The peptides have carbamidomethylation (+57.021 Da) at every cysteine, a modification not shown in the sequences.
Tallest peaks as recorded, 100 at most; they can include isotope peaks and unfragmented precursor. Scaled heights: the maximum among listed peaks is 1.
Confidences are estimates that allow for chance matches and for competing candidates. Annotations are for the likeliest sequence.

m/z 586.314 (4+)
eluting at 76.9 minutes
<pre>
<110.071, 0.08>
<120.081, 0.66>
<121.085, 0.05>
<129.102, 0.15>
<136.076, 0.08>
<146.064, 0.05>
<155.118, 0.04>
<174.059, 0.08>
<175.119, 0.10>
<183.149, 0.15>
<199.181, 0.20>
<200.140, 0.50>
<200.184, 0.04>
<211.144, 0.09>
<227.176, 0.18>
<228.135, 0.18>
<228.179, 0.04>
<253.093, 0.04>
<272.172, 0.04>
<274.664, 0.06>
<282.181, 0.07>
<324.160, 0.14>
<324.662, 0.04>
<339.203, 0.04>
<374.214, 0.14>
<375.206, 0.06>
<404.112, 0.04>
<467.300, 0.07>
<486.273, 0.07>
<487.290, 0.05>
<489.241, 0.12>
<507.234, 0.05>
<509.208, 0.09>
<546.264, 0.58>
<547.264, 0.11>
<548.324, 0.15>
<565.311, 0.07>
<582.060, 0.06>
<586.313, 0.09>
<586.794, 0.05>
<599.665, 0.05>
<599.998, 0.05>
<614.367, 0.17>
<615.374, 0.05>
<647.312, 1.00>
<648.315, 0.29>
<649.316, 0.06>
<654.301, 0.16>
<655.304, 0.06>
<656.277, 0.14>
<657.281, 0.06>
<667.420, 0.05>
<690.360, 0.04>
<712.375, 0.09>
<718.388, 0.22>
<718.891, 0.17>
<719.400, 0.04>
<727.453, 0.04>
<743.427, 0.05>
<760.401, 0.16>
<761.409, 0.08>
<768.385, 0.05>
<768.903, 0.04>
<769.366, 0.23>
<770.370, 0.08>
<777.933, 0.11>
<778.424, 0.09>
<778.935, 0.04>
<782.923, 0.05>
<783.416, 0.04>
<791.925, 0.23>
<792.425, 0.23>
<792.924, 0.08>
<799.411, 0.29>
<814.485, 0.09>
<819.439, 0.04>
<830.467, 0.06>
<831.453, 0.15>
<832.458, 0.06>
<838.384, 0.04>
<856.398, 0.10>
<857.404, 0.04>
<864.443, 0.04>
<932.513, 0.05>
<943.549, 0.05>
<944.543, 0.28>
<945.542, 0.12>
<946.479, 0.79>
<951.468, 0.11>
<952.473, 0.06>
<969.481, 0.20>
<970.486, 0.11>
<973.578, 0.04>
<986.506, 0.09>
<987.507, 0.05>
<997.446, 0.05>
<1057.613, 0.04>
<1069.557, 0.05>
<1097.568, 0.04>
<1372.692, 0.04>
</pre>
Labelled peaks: 647.312 -> y6, 946.479 -> y9-H2O, 120.081 -> F immonium, 546.264 -> y5, 648.315 -> y6 isotope, 791.925 -> b14++, 769.366 -> b6, 792.425 -> b14++ isotope, 718.388 -> b13++, 969.481 -> b8, 718.891 -> b13++ isotope, 760.401 -> y7, 183.149 -> internal PI-CO, 374.214 -> y3, 656.277 -> b5, 324.160 -> y6++, 489.241 -> y4, 951.468 -> b8-H2O, 547.264 -> y5 isotope, 970.486 -> b8 isotope, 856.398 -> b7, 175.119 -> y1, 778.424 -> y15-H2O++, 509.208 -> b4, 211.144 -> internal PI, 586.313 -> precursor++++, 110.071 -> H immonium, 792.924 -> b14++ 2nd isotope, 761.409 -> y7 isotope, 770.370 -> b6 isotope, 486.273 -> internal PIAGF, 282.181 -> internal PIA, 657.281 -> b5 isotope, 952.473 -> b8-H2O isotope, 582.060 -> precursor-NH3++++, 649.316 -> y6 2nd isotope, 599.665 -> b16+++, 782.923 -> b14-H2O++, 599.998 -> b16+++ isotope, 121.085 -> F immonium isotope, 253.093 -> b2, 838.384 -> b7-H2O, 857.404 -> b7 isotope, 324.662 -> y6++ isotope, 339.203 -> internal PIAG, 1097.568 -> b9
Ranked matches:
1) HDQQFLSLKPIAGFITGDQAR (prob. 99%)
Mods: none
Calculated mass: 2341.2179 Da
Backbone bonds with an ion: 14 of 20
Organism: Mus musculus
Precursor neutral mass: 2341.227 Da
Residues the ladder does not order: H1-D2, P10-G13, Q19-A20

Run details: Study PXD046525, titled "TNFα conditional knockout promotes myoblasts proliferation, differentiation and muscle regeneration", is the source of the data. The sample analysed here came from Mus musculus. Recorded for this sample: material: primary myoblasts; genotype: floxed control (Tnf flox); time: 2 days differentiation; extract: nuclear protein fraction. The protease here was trypsin. Acquisition details: instrument Orbitrap Exploris 480, fragmentation HCD.